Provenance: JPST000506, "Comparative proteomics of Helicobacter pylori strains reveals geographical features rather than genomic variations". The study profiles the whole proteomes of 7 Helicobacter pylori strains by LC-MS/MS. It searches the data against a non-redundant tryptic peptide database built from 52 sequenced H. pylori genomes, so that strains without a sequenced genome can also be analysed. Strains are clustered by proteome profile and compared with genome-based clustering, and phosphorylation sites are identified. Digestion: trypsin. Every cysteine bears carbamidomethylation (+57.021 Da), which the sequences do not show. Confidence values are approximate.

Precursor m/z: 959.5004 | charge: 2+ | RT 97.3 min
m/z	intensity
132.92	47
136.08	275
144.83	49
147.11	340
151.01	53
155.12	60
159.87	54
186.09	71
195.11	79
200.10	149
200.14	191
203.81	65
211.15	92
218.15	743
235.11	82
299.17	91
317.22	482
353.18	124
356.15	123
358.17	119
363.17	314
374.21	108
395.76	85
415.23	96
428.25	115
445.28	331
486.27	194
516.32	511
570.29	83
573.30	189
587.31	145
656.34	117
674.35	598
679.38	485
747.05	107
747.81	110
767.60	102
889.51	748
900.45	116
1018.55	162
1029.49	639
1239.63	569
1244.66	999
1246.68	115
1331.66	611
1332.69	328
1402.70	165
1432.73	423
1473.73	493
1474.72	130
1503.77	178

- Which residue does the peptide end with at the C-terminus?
  Lysine, i.e. K.

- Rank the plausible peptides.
  KTGQATSPEEPIYAQVAK
Confidence: very high, 99%
Other contenders: none

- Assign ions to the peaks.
  147.11 = y1, 218.15 = y2, 317.22 = y3, 445.28 = y4, 516.32 = y5, 679.38 = y6, 889.51 = y8, 1018.55 = y9, 1244.66 = y11, 1331.66 = y12, 1432.73 = y13, 1503.77 = y14, 415.23 = b4, 486.27 = b5, 587.31 = b6, 674.35 = b7, 900.45 = b9, 1029.49 = b10, 1239.63 = b12, 1402.70 = b13, 1473.73 = b14, 200.14 = y2-H2O, 428.25 = y4-NH3, 570.29 = b6-NH3, 656.34 = b7-H2O, 186.09 = internal-GQ, 200.10 = internal-QA, 211.15 = internal-PI, 235.11 = internal-YA, 299.17 = internal-AQV, 356.15 = internal-PEE, 358.17 = internal-TGQA, 363.17 = internal-YAQ, 374.21 = internal-PIY, 573.30 = internal-PIYAQ, 136.08 = imm. Y

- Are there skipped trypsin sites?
  1 found, after K1.

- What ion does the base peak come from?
  m/z 1244.66 is y11: the last 11 residues (PEEPIYAQVAK), charge 1+.

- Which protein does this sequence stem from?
  CagA (cagA, Q8KZI3, Helicobacter pylori), residues 894 to 911.

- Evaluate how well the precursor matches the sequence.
  That is an error of +1.0 ppm, since the calculated m/z is 959.4995.